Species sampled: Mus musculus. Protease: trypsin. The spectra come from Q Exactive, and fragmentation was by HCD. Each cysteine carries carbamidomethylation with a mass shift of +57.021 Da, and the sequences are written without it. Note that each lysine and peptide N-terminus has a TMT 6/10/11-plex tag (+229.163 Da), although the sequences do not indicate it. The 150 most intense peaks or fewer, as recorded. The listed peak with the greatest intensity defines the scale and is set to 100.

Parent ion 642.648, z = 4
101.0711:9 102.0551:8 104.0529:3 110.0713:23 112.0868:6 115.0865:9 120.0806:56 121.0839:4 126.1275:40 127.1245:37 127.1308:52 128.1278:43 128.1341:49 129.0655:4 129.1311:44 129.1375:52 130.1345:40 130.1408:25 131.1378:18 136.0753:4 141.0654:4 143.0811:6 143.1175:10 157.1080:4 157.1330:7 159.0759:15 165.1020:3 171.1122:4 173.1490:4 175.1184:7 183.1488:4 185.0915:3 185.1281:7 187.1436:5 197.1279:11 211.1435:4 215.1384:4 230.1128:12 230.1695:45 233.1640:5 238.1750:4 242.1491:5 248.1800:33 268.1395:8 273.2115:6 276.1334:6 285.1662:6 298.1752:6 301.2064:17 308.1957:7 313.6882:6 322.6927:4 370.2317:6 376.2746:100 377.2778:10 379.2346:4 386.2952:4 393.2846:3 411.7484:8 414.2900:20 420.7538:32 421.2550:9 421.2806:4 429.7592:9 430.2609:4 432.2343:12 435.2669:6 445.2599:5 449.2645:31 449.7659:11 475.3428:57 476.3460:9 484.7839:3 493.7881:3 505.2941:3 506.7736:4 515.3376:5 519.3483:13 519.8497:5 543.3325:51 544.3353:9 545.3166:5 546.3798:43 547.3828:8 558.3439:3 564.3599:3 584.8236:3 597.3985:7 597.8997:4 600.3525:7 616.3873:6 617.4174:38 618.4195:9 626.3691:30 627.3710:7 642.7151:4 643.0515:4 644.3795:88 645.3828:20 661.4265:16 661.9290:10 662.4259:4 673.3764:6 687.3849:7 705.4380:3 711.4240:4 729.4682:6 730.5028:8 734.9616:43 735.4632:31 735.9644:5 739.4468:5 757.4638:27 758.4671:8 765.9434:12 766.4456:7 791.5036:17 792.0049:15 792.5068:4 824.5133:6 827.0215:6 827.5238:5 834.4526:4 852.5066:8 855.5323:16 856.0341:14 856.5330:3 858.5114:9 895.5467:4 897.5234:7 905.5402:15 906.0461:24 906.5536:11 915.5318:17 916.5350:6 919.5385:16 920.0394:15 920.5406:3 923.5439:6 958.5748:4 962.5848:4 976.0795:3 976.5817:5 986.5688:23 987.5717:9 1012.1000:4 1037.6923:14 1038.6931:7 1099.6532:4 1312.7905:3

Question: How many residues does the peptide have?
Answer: It has 20 residues.

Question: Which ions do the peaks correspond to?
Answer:
101.0711: imm. Q
102.0551: imm. E
112.0868: imm. R-NH3
115.0865: internal AA-CO
120.0806: imm. F
121.0839: imm. F iso1
126.1275: tag reporter
127.1245: tag reporter
127.1308: tag reporter
128.1278: tag reporter
128.1341: tag reporter
129.0655: internal GA
129.1311: tag reporter
129.1375: tag reporter
130.1345: tag reporter
130.1408: tag reporter
131.1378: tag reporter
141.0654: internal TG-H2O
143.0811: internal AA
143.1175: internal AV-CO
157.1330: internal AL-CO
159.0759: internal TG
171.1122: internal AV
183.1488: internal PL-CO
185.1281: internal AL
187.1436: internal TL-CO
197.1279: internal TL-H2O
211.1435: internal PL
215.1384: internal TL
230.1128: internal TGA
230.1695: intact tag
238.1750: y2++
242.1491: internal GAL
273.2115: a1
276.1334: internal FQ
285.1662: internal QR
301.2064: b1
308.1957: internal PPL
376.2746: y1
377.2778: y1 iso1
386.2952: a2
414.2900: b2
421.2806: internal PPLI
432.2343: internal FQR
475.3428: y2
476.3460: y2 iso1
515.3376: a3
519.3483: y8++
519.8497: y8++ iso1
543.3325: b3
544.3353: b3 iso1
545.3166: internal LFQR
546.3798: y3
547.3828: y3 iso1
597.3985: y9++
597.8997: y9++ iso1
616.3873: a4
617.4174: y4
618.4195: y4 iso1
626.3691: b4-H2O
627.3710: b4-H2O iso1
644.3795: b4
645.3828: b4 iso1
661.4265: y10++
661.9290: y10++ iso1
662.4259: y10++ iso2
729.4682: a5
730.5028: y5
734.9616: y11++
735.4632: y11++ iso1
735.9644: y11++ iso2
739.4468: b5-H2O
757.4638: b5
758.4671: b5 iso1
765.9434: b12++
766.4456: b12++ iso1
791.5036: y12++
792.0049: y12++ iso1
792.5068: y12++ iso2
827.0215: y13++
827.5238: y13++ iso1
855.5323: y14++
856.0341: y14++ iso1
856.5330: y14++ iso2
858.5114: b6
897.5234: b7-H2O
915.5318: b7
916.5350: b7 iso1
919.5385: b15++
920.0394: b15++ iso1
920.5406: b15++ iso2
958.5748: a8
976.0795: b16++
976.5817: b16++ iso1
986.5688: b8
987.5717: b8 iso1
1037.6923: y8
1038.6931: y8 iso1
1099.6532: b9

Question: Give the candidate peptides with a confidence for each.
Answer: ALETLTGALFQRPPLIAAVK (near certain, 99%)

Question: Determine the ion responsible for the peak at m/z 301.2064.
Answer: m/z 301.2064 is labelled b1, which refers to the first residue (A), charge 1+.

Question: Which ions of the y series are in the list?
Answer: y1, y2, y3, y4, y5, y8, y9, y10, y11, y12, y13 and y14.

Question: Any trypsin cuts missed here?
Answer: No missed cleavages.

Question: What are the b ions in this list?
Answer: b1, b2, b3, b4, b5, b6, b7, b8, b9, b12, b15 and b16.